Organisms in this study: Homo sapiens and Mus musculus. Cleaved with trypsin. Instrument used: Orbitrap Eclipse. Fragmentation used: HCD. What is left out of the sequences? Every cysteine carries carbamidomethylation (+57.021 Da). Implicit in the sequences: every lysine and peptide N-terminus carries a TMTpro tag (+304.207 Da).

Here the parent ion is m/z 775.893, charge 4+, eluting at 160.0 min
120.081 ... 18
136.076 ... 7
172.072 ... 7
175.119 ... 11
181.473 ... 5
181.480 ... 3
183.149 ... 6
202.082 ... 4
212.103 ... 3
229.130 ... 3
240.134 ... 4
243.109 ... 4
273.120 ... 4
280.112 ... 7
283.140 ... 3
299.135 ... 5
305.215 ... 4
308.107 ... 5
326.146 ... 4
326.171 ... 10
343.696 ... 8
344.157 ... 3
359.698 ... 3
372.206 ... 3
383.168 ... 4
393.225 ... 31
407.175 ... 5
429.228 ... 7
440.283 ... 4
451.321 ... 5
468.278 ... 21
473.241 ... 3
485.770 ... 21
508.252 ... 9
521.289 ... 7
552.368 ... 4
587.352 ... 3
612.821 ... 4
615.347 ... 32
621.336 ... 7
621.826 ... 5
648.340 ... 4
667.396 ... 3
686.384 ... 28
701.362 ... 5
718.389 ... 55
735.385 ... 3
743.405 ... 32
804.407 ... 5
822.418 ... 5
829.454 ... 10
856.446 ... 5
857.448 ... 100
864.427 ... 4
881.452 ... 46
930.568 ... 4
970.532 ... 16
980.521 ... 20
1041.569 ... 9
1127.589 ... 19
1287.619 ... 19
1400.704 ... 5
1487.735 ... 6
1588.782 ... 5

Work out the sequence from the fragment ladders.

For precursor m/z 775.893 and charge 4+: neutral mass 3099.543 Da.

We read the y series from the C-terminus, starting from water plus a proton (19.018):
y1 175.119: +156.101 = R
y3 393.225: +218.106 = a mass that would fit A + F
y4 508.252: +115.027 = D
y5 621.336: +113.084 = L/I
y6 718.389: +97.053 = P
y7 881.452: +163.063 = Y
y8 980.521: +99.069 = V
y9 1127.589: +147.068 = F
y10 1287.619: +160.030 = C(+57.02)
y11 1400.704: +113.085 = L/I
y12 1487.735: +87.031 = S
y13 1588.782: +101.047 = T
Interval from the last y ion to the full peptide (MH+): 1511.77 = an unresolved gap

b series read N-terminus first; origin at a proton (1.007):
b1 468.278: +467.271 = Y with the terminal +304.21
b2 615.347: +147.069 = F
b3 686.384: +71.037 = A
b4 743.405: +57.021 = G
b5 857.448: +114.043 = N
b6 970.532: +113.084 = L/I
b7 1041.569: +71.037 = A

Joining the ladders at b 1041.569 and y 1588.782: 471.21 = an unresolved gap

From these steps alone: YFAGNLA[gap 471.21]TSLCFVYPLD[gap 218.106]R. Each L may be isoleucine.

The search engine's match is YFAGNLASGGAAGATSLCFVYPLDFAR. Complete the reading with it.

471.21 Da is SGGAAGA, whose residues add up to 471.208.
218.106 Da is FA, whose residues add up to 218.106.
Calculated mass 3099.545 Da; observed 3099.543 Da.

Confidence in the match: 99%
Peak assignments: 175.119 y1 | 393.225 y3 | 508.252 y4 | 621.336 y5 | 718.389 y6 | 359.698 y6^2+ | 881.452 y7 | 980.521 y8 | 1127.589 y9 | 1287.619 y10 | 1400.704 y11 | 1487.735 y12 | 1588.782 y13 | 468.278 b1 | 615.347 b2 | 686.384 b3 | 743.405 b4 | 857.448 b5 | 970.532 b6 | 1041.569 b7 | 229.130 y2-17 | 701.362 y6-17 | 864.427 y7-17 | 440.283 a1 | 587.352 a2 | 829.454 a5 | 172.072 internal GN | 202.082 internal SGG | 243.109 internal AGN | 273.120 internal ASGG | 280.112 internal CF-28 | 308.107 internal CF | 326.171 internal PLD | 407.175 internal CFV | 473.241 internal PLDF | 120.081 Imm-F | 136.076 Imm-Y | 305.215 whole tag